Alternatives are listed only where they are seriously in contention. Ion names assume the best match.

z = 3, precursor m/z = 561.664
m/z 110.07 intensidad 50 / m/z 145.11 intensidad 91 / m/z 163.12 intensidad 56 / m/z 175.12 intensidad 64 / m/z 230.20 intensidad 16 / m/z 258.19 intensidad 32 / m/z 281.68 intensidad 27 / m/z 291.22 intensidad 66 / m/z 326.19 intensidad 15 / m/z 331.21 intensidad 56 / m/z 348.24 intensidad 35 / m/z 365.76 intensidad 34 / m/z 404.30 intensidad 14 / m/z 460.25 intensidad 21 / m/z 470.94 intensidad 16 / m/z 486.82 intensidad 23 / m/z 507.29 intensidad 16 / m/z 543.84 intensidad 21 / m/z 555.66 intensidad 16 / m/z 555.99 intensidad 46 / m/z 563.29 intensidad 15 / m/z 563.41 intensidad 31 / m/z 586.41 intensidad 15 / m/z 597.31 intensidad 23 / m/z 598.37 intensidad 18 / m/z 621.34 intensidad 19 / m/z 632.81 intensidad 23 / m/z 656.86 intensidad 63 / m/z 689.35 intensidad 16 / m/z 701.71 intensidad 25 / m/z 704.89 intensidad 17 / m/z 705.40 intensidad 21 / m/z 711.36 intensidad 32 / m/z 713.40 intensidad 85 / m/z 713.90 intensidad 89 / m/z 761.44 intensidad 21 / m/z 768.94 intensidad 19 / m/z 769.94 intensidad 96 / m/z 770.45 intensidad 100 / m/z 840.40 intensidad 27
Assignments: 175.12 (y1), 331.21 (y3), 460.25 (y4), 597.31 (y5), 711.36 (y6), 840.40 (y7), 656.86 (y10++), 713.40 (y11++), 258.19 (b1), 365.76 (b4++), 486.82 (b6++), 543.84 (b7++), 705.40 (b10++), 704.89 (y11-NH3++), 230.20 (a1), 555.66 (prec-H2O+++), 555.99 (prec-NH3+++), 586.41 (int. ISK[+144.1021]I), 110.07 (immonium H), 145.11 (tag ion), 713.90 (y11++ isotope)
Potential peptides:
1) [+144.1021]-IISK[+144.1021]IENHEGVR [near certain, 99%]
Mods: an iTRAQ 4-plex tag on the N-terminus and an iTRAQ 4-plex tag on K4
Calculated monoisotopic mass: 1681.9719 Da
Explained intensity: 57%
Bonds covered: 10 of 11
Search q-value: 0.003
Observed mass: 1681.970 Da
Residues whose order the peaks leave open: S3-K4

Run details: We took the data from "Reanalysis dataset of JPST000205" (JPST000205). Derived from Homo sapiens. Recorded for this sample: strain: HCT116; material: cells; health: colorectal cancer; itraq mix: metastatic clone (116, 117) vs non-metastatic parent clone (114, 115). Enzyme: trypsin. The experiment used LTQ Orbitrap Velos as its mass spectrometer.